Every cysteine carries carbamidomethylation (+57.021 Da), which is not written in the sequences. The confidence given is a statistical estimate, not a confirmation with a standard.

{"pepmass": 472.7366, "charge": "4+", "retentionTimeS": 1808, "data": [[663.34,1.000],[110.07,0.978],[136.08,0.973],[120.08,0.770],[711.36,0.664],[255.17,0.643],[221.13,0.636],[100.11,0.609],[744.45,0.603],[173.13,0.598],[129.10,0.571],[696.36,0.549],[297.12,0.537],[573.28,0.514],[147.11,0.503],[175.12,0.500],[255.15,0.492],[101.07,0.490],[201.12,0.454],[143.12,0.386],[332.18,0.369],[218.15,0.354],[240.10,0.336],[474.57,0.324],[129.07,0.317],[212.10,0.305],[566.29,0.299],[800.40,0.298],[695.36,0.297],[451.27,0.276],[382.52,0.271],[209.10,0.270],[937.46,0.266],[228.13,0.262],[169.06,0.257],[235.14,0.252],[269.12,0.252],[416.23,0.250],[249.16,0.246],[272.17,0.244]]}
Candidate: (-17.03)-QGAGAVYLHAHHPDIYR - very high
PTMs: cyclisation to pyroglutamate on the N-terminus
Monoisotopic mass: 1886.9176 Da
Precursor mass error: -0.2 ppm
Share of listed intensity explained: 54%
Bonds covered: 11 of 16
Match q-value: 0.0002
Order not shown by the fragments: Q1-G2, A5-V6, Y7-L8, H9-A10, I15-Y16
What each peak is: 663.34 y5; 110.07 immonium H; 136.08 immonium Y; 711.36 y11^2+; 297.12 b4; 573.28 y9^2+; 175.12 y1; 101.07 immonium Q; 332.18 y5^2+; 240.10 b3; 474.57 y11^3+; 129.07 GA internal; 212.10 a3; 566.29 y4; 800.40 y6; 451.27 y3; 382.52 y9^3+; 209.10 HA internal; 937.46 y7; 228.13 GAV internal; 169.06 b2; 269.12 a4

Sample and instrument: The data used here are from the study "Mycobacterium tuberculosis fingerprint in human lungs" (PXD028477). Species listed for the study: Homo sapiens and Mycobacterium tuberculosis H37Rv. Experimental condition: material: exhaled breath condensate; extract: total protein, trypsin digest. The digesting enzyme was trypsin. Acquired on Q Exactive HF-X.